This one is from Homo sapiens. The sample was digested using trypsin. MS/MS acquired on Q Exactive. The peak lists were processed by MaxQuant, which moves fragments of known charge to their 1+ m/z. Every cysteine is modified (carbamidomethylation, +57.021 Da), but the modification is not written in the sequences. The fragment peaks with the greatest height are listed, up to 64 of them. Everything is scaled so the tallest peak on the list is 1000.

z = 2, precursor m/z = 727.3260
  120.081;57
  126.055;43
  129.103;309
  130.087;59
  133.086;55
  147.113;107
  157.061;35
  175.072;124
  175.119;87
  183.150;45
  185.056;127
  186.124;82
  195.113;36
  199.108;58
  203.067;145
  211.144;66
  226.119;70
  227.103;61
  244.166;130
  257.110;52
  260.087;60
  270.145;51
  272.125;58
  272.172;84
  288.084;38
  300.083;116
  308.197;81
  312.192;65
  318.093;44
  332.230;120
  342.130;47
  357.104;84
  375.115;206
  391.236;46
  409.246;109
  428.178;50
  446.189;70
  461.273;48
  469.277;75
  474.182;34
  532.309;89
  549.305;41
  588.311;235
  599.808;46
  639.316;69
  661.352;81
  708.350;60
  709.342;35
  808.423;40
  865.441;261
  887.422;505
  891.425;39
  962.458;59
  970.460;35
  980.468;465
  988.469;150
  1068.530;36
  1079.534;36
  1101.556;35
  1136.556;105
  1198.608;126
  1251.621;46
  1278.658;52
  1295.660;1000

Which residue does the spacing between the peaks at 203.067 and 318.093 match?
A residue mass of 115.027, that of aspartate (D), matches the observed gap of 115.026.

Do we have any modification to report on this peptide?
None to report.

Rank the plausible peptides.
- DSDGVDGFEAEGKK, 99%

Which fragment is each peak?
mz,ion
120.081,immonium F
129.103,y1-H2O
130.087,y1-NH3
147.113,y1
175.072,a2
185.056,b2-H2O
203.067,b2
260.087,internal SDG
272.125,internal DGV
300.083,b3-H2O
318.093,b3
332.230,y3
357.104,b4-H2O
375.115,b4
446.189,a5
461.273,y4
474.182,b5
532.309,y5
661.352,y6
808.423,y7
865.441,y8
962.458,y9-H2O
980.468,y9
1079.534,y10
1136.556,y11

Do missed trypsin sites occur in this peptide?
1 (after K13).

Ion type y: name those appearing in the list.
y1, y3, y4, y5, y6, y7, y8, y9, y10 and y11.